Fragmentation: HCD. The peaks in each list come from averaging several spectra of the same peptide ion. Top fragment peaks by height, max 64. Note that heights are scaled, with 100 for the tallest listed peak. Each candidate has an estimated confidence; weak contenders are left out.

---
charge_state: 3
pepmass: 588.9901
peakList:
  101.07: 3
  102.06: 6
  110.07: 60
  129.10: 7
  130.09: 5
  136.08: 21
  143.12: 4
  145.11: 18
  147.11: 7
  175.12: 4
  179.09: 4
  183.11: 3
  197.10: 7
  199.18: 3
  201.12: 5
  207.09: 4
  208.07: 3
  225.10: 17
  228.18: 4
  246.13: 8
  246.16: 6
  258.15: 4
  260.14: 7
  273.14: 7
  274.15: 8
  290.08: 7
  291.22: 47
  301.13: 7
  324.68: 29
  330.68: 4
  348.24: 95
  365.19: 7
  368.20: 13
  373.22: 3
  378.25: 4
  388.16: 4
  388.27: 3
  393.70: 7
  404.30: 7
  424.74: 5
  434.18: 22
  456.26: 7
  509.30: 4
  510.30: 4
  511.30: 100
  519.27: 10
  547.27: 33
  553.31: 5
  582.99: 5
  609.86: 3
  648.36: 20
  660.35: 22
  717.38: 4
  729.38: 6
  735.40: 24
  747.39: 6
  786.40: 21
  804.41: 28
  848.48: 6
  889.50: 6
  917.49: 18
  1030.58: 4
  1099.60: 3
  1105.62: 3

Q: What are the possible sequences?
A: (itraq4)-EC(cam)ILSGLLSHYGK(itraq4)
Probability correct: 99%

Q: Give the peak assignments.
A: 511.30 = y(3) | 348.24 = y(2) | 110.07 = immonium H | 291.22 = y(1) | 547.27 = b(3) | 324.68 = y(4)++ | 804.41 = b(6) | 735.40 = y(5) | 434.18 = b(2) | 660.35 = b(4) | 136.08 = immonium Y | 786.40 = b(6)-H2O | 648.36 = y(4) | 917.49 = b(7) | 145.11 = tag ion | 225.10 = SH internal | 368.20 = y(5)++ | 519.27 = a(3) | 274.15 = b(1) | 197.10 = SH-CO internal | 301.13 = HY internal | 273.14 = HY-CO internal | 889.50 = a(7) | 747.39 = b(5) | 848.48 = y(6) | 246.16 = a(1) | 729.38 = b(5)-H2O | 102.06 = immonium E | 201.12 = LS internal | 553.31 = y(9)++ | 582.99 = prec-H2O+++ | 424.74 = y(6)++ | 258.15 = LSG internal | 388.16 = SHY internal | 717.38 = y(5)-H2O | 1030.58 = b(8) | 207.09 = SH-H2O internal | 183.11 = LS-H2O internal | 1099.60 = b(9)-H2O | 609.86 = y(10)++ | 1105.62 = y(9)

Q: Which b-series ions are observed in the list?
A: b1, b2, b3, b4, b5, b6, b7 and b8.

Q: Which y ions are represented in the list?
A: y1, y2, y3, y4, y5, y6, y9 and y10.

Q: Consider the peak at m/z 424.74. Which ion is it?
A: m/z 424.74 is labelled y(6)++, which refers to the last 6 residues (LSHYGK), charge 2+.